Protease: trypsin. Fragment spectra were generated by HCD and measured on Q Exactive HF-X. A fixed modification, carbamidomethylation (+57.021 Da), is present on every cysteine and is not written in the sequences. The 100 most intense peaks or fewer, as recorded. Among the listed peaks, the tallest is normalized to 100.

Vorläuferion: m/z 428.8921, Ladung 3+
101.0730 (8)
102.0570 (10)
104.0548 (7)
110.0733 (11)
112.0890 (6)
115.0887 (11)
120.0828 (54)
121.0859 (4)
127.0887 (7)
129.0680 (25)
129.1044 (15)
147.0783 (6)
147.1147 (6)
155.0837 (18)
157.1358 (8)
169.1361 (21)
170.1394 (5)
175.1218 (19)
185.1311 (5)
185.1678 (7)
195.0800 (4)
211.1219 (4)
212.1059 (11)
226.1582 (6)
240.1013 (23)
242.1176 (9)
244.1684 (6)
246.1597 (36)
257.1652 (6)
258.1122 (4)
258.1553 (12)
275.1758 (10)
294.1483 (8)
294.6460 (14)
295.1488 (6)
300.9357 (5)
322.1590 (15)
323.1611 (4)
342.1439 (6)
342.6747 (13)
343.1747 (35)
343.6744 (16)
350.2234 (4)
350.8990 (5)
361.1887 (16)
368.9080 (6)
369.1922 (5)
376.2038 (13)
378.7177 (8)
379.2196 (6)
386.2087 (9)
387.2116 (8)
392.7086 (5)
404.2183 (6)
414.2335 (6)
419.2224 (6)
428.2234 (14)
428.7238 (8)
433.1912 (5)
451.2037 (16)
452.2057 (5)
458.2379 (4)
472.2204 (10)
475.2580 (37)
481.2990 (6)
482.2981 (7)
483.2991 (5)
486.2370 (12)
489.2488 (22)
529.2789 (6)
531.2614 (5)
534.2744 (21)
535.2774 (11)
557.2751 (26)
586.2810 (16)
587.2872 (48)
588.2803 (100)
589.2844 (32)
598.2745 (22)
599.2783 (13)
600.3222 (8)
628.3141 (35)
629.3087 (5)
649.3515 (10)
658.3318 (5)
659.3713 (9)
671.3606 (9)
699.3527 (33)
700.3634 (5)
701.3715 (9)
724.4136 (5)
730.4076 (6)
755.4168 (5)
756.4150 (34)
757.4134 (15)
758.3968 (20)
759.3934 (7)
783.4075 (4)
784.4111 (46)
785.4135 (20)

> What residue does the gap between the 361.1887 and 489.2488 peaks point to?
It works out to 128.0601, which fits glutamine (Q) (residue mass 128.0586).

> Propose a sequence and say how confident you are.
  VIHQNGFQDAR - high, 99%

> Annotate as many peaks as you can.
- imm. Q, 101.0730
- imm. H, 110.0733
- imm. R-17, 112.0890
- imm. F, 120.0828
- imm. F M+1, 121.0859
- y1, 175.1218
- a2, 185.1678
- y2, 246.1597
- y3-18, 343.1747
- b3, 350.2234
- y3, 361.1887
- y4-17, 472.2204
- y4, 489.2488
- b6, 649.3515
Likely interfering peptide: AREEAAALAEQK, charge 3, m/z 429.57; its peaks: y1 147.1147, y2 275.1758, y3 404.2183, y4 475.2580, b4 486.2370, b5 557.2751, b6 628.3141, b7 699.3527